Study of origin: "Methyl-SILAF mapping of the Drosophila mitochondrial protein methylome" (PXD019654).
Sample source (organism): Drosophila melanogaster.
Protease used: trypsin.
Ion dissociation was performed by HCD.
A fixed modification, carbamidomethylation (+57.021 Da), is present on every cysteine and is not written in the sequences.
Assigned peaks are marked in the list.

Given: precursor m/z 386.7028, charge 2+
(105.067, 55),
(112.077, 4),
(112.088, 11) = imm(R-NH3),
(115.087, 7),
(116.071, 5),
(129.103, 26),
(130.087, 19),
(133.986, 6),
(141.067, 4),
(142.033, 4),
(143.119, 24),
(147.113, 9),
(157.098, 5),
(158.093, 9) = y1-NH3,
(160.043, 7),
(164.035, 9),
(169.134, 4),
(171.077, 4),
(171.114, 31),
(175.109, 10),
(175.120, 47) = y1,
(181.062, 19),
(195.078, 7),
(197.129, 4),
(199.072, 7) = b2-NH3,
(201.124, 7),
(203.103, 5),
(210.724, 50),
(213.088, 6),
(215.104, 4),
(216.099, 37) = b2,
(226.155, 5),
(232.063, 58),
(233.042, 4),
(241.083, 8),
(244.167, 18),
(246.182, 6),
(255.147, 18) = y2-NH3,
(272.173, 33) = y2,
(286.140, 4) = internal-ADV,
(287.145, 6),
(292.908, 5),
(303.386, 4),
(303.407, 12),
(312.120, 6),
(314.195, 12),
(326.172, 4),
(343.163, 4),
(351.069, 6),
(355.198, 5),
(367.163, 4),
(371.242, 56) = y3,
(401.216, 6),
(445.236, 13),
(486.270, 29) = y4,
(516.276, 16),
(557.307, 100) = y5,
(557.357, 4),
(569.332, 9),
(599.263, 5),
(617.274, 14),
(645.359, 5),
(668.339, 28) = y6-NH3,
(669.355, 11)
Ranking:
#1 SQADVPR - high, 99%
Molecular formula: C31H53N11O12; Mass error: +4.6 ppm; Explained intensity: 39%; Backbone bonds with an ion: 5 of 6; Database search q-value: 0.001; Observed mass: 771.391 Da